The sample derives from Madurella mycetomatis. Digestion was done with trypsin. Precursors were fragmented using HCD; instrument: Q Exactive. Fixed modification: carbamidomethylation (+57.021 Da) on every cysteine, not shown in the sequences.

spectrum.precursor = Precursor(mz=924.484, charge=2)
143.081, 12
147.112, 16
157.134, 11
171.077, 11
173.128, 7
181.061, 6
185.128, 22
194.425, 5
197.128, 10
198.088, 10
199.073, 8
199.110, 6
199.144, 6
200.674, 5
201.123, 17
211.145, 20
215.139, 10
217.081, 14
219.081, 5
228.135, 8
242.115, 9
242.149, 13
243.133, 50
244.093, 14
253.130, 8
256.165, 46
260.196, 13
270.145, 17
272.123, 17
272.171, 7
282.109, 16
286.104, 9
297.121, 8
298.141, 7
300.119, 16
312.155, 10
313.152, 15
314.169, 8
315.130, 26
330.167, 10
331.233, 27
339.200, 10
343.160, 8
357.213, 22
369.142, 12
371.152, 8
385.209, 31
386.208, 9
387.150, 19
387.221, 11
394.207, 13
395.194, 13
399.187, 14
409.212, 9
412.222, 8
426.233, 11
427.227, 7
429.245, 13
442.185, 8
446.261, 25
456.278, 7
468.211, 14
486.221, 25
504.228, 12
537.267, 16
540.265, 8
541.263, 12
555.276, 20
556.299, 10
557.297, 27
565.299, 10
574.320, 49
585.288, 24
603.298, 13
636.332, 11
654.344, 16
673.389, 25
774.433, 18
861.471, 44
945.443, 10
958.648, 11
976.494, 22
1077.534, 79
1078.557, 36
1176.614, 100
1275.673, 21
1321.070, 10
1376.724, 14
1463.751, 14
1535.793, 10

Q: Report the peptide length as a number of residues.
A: Length: 18 residues.

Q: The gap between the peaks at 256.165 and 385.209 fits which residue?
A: Measured gap 129.044 versus residue mass 129.043: a match to glutamate (E).

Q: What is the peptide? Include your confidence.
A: AALESTVVTDSTVQDALK
Probability: 99%

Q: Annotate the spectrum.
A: 143.081 (b2) | 147.112 (y1) | 157.134 (AL-CO internal) | 173.128 (TV-CO internal) | 185.128 (AL internal) | 199.073 (ES-H2O internal) | 199.144 (VV internal) | 201.123 (TV internal) | 215.139 (LE-CO internal) | 217.081 (ES internal) | 228.135 (VQ internal) | 243.133 (LE internal) | 244.093 (QD internal) | 256.165 (b3) | 260.196 (y2) | 312.155 (LES-H2O internal) | 314.169 (ALE internal) | 315.130 (QDA internal) | 330.167 (LES internal) | 331.233 (y3) | 343.160 (VQD internal) | 357.213 (a4) | 385.209 (b4) | 387.221 (STVV internal) | 446.261 (y4) | 555.276 (b6-H2O) | 557.297 (y5-NH3) | 574.320 (y5) | 654.344 (b7-H2O) | 673.389 (y6) | 774.433 (y7) | 861.471 (y8) | 976.494 (y9) | 1077.534 (y10) | 1176.614 (y11) | 1275.673 (y12) | 1376.724 (y13) | 1463.751 (y14)

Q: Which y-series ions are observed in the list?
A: y1, y2, y3, y4, y5, y6, y7, y8, y9, y10, y11, y12, y13 and y14.

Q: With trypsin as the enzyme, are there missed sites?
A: No site was missed.